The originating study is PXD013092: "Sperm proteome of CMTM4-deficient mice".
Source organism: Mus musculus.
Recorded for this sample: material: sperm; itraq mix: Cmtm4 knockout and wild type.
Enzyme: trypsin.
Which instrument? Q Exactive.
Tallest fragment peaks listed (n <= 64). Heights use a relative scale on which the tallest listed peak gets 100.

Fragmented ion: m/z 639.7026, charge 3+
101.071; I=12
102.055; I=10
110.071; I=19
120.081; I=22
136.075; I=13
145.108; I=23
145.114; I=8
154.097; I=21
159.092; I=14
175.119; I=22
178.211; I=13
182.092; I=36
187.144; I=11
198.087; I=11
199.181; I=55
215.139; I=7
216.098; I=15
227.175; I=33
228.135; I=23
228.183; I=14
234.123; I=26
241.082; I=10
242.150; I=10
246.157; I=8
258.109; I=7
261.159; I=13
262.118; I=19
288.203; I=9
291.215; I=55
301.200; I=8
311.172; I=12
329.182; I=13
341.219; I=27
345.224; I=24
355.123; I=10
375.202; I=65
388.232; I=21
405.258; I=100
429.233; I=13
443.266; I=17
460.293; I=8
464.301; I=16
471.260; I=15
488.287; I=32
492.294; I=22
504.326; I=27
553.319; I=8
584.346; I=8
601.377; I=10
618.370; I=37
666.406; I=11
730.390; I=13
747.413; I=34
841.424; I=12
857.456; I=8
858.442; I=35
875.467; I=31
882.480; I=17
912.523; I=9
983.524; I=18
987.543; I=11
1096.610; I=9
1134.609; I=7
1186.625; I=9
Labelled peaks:
y1 +K[iTRAQ4plex]: 291.215
y2 +N: 405.258
y3 +V: 504.326
y4 +N: 618.370
y5 +E: 747.413
y6 +Q: 875.467
b2 +IL: 227.175
b3 +N: 341.219
b4 +F: 488.287
b5 +L: 601.377
y2-NH3: 388.232
y5-NH3: 730.390
y6-H2O: 857.456
y6-NH3: 858.442
y6-H2O^2: 429.233
y9-NH3: 1186.625
b4-NH3: 471.260
b5-NH3: 584.346
b8-NH3: 912.523
a2: 199.181
a4: 460.293
int(TL-CO): 187.144
int(NT-H2O): 198.087
int(TL): 215.139
int(NT): 216.098
int(LN): 228.135
int(NF-CO): 234.123
int(LQ): 242.150
int(QE): 258.109
int(FL): 261.159
int(NF): 262.118
int(LNT-H2O): 311.172
int(LNT): 329.182
int(LNF): 375.202
immonium Q: 101.071
immonium E: 102.055
immonium F: 120.081
cleaved tag: 145.108
Best hit: ILNFLLNTLQENVNK[iTRAQ4plex] - very high, 99%
Mods: an iTRAQ 4-plex tag on K15
Explained intensity: 70%
Protein match: Exportin-5 (Xpo5, Q924C1)
Organism: Mus musculus